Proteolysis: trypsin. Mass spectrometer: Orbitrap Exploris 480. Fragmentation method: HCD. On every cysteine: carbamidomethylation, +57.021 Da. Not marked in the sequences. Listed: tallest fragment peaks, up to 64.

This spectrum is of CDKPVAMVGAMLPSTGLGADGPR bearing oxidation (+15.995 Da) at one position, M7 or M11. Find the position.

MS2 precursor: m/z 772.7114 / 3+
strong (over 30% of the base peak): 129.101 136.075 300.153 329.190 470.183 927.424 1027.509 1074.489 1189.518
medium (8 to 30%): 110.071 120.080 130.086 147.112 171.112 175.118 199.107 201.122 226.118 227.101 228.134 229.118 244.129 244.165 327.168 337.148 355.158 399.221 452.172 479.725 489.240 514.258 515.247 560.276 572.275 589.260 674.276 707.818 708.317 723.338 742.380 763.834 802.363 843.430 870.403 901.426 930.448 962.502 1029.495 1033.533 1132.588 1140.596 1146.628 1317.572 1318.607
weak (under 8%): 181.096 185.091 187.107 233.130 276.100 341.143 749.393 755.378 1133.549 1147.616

Site assignment: M11 (CDKPVAMVGAM(ox)LPSTGLGADGPR). A fit to b9++ at 479.725, b7 at 802.363 and b10 at 1029.495 is obtained with M11 and not with M7.

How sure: 99%
Explained peaks: y1 = 175.118, internal VGA = 228.134, internal GAM(ox) = 276.100, y3 = 329.190, internal ADGP = 341.143, internal LPST = 399.221, b9++ = 479.725, y11++ = 514.258, y5 = 515.247, y6 = 572.275, y8 = 742.380, b7 = 802.363, y9 = 843.430, b8 = 901.426, y10 = 930.448, y11 = 1027.509, b10 = 1029.495, y12 = 1140.596